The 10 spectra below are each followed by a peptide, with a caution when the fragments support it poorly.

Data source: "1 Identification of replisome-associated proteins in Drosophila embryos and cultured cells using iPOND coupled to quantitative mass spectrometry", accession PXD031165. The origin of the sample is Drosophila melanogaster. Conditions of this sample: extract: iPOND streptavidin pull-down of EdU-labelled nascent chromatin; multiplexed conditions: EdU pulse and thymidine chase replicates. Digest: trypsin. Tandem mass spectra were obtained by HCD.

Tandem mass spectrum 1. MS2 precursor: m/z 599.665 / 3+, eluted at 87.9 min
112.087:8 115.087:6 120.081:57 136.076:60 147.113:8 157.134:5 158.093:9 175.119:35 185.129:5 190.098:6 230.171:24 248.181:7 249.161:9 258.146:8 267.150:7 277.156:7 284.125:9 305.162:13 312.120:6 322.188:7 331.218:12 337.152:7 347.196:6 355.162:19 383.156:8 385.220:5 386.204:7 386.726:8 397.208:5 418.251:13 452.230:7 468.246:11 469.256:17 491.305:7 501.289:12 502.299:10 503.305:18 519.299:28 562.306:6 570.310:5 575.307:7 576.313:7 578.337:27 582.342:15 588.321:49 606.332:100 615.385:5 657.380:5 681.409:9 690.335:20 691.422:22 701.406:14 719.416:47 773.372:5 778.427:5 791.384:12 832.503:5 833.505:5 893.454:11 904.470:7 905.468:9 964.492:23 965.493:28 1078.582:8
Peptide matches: no peptide assigned

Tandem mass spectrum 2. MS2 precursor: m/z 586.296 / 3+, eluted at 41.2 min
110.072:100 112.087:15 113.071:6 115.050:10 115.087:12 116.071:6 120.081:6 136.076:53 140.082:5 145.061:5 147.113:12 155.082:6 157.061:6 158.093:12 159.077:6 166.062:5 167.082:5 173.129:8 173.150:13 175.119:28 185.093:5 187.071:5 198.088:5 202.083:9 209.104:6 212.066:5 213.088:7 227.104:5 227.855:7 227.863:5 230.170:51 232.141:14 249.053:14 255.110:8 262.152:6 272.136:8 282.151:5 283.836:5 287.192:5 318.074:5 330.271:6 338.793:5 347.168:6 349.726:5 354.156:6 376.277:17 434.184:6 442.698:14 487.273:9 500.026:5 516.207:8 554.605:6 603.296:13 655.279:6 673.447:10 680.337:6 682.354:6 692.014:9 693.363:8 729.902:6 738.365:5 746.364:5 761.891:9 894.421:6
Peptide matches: none found

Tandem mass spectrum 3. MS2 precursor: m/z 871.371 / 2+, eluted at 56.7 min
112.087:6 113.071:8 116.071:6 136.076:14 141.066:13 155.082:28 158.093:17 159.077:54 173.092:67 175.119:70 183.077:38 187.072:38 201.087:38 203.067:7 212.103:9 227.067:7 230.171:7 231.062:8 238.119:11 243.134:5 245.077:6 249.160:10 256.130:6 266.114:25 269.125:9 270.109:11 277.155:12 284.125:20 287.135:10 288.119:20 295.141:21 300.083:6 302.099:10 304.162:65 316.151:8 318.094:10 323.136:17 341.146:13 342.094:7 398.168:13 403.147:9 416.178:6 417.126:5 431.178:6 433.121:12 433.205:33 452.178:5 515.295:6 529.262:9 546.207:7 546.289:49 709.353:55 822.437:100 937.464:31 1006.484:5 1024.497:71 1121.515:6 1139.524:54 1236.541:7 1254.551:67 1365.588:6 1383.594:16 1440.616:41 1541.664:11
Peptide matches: no reliable match

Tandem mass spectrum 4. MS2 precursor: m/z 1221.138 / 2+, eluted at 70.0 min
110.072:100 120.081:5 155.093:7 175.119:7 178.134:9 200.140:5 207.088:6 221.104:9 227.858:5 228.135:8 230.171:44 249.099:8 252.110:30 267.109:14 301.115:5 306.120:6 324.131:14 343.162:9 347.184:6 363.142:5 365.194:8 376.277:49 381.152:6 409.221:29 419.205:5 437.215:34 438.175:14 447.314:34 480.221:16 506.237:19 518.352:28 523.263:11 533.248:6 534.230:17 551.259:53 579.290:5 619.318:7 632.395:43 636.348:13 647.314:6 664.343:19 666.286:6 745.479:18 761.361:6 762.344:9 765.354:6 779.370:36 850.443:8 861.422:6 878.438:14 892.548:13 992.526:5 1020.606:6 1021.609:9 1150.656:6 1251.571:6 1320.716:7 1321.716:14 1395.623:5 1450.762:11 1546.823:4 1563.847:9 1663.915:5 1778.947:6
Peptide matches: unidentified

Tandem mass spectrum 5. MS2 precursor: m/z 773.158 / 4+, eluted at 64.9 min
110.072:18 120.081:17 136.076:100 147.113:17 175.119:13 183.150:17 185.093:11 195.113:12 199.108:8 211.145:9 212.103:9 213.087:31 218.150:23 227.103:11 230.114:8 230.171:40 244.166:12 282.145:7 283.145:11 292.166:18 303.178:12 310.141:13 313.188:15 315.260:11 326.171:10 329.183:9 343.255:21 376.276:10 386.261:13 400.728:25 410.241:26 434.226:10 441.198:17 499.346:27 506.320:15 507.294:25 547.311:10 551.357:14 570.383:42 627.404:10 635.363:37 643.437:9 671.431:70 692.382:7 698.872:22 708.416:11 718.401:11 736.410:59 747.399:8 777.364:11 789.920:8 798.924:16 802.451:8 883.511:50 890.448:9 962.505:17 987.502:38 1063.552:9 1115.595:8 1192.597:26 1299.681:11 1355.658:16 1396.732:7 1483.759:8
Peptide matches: unassigned

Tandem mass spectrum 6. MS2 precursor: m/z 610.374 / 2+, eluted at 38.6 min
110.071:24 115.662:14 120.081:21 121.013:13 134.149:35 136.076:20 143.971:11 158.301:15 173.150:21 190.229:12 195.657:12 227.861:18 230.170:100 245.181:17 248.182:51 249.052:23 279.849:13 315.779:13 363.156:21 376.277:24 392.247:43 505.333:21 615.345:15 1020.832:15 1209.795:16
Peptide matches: no confident match

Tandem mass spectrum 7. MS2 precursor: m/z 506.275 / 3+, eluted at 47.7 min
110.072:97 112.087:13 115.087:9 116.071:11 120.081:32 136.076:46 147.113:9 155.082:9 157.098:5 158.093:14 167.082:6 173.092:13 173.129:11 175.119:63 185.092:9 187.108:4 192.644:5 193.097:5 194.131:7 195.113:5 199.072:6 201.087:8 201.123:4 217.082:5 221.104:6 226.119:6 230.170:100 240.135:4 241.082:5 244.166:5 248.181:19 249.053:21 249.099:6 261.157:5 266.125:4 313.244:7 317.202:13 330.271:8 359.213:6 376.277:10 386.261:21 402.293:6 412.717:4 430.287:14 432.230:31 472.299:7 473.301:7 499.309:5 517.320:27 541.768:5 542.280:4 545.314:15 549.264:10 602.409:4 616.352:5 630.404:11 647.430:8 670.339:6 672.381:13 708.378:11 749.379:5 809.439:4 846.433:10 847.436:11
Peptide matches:
1. [TMT6plex]-SDIYHGQQAIR [likely]
Marked peaks: {"y1": 175.12, "y6": 672.38, "y7": 809.44, "b1": 317.20, "b2": 432.23, "b3": 545.31, "b4": 708.38, "y1-NH3": 158.09, "a3": 517.32, "imm. H": 110.07, "imm. R-NH3": 112.09, "imm. Y": 136.08, "intact tag": 230.17}

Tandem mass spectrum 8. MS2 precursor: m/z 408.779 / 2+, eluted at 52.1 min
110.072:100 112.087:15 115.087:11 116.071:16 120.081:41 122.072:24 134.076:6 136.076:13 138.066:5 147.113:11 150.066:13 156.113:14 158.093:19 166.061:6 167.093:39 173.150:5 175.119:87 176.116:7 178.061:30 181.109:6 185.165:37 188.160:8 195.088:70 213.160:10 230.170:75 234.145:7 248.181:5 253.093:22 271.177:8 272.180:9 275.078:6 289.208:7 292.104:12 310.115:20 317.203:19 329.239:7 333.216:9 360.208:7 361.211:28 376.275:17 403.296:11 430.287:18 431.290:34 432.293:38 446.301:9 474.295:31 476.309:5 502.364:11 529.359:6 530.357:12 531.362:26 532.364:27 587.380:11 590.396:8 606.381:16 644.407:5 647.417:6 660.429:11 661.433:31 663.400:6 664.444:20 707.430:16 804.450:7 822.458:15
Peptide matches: no reliable match

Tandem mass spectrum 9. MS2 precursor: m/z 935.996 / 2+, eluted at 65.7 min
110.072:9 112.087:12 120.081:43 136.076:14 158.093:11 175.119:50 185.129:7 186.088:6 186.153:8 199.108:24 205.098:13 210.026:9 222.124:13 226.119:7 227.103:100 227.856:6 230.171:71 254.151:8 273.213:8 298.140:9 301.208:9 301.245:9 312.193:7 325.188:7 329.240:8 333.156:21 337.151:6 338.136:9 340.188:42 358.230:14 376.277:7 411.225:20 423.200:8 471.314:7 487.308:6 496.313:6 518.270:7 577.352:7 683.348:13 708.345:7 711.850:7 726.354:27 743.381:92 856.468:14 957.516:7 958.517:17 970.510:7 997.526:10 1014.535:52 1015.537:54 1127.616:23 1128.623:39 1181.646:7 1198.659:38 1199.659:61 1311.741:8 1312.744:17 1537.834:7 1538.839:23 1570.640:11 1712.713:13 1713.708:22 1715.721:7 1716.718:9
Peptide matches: no confident match

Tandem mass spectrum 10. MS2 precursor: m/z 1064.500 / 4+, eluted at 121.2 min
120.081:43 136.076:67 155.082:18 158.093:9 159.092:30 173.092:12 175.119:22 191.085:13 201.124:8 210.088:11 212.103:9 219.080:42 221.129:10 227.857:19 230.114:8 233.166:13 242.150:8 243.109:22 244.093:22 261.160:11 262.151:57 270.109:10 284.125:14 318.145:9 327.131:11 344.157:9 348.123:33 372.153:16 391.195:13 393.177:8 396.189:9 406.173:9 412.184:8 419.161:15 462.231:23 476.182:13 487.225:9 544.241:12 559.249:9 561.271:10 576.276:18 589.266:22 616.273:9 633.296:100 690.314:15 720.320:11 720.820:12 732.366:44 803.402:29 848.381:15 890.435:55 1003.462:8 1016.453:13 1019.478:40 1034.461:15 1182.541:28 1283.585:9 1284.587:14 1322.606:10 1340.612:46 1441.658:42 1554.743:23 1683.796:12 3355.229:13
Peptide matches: not identified